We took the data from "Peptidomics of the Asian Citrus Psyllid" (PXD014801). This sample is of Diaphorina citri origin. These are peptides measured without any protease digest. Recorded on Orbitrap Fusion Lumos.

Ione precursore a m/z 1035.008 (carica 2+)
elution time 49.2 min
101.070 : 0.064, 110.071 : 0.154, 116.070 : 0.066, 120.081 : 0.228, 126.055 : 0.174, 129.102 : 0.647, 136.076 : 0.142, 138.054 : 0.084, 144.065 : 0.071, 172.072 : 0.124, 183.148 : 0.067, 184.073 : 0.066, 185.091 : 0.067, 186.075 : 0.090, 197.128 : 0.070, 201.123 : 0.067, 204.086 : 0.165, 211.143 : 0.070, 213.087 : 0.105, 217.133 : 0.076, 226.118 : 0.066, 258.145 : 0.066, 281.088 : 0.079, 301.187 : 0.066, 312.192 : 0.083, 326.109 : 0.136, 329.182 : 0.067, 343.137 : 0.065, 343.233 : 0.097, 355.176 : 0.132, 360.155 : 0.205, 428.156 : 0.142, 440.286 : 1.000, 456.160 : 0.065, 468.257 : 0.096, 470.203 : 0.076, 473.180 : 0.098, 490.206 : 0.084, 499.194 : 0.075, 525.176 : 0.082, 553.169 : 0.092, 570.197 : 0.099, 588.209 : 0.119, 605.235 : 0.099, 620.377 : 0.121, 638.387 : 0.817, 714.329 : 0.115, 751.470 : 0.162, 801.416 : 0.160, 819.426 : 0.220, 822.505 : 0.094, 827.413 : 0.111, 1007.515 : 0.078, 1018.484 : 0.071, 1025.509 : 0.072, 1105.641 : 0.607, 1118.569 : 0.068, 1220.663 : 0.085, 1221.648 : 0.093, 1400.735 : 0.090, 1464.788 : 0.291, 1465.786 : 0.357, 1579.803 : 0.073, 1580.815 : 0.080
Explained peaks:
- y4, 440.286
- y6, 638.387
- y1-H2O, 129.102
- y10, 1105.641
- y13 iso1, 1465.786
- y13, 1464.788
- immonium F, 120.081
- FDP internal, 360.155
- y7, 751.470
- b4-NH3, 326.109
- PWA internal, 355.176
- b2, 172.072
- y6-H2O, 620.377
- b6-NH3, 588.209
- DP internal, 213.087
- b6, 605.235
- b5-NH3, 473.180
- y3, 343.233
- PWAI internal, 468.257
- y8, 822.505
- y11, 1220.663
- b5, 490.206
- IPT internal, 312.192
- y14 iso1, 1580.815
- DPWA internal, 470.203
- y14, 1579.803
- IP internal, 211.143
- PV internal, 197.128
- IP-CO internal, 183.148
- DP-CO internal, 185.091
- b4, 343.137
First choice: GNGNFDPFDPWAIPTPPVK [secure, 99%]
PTMs: none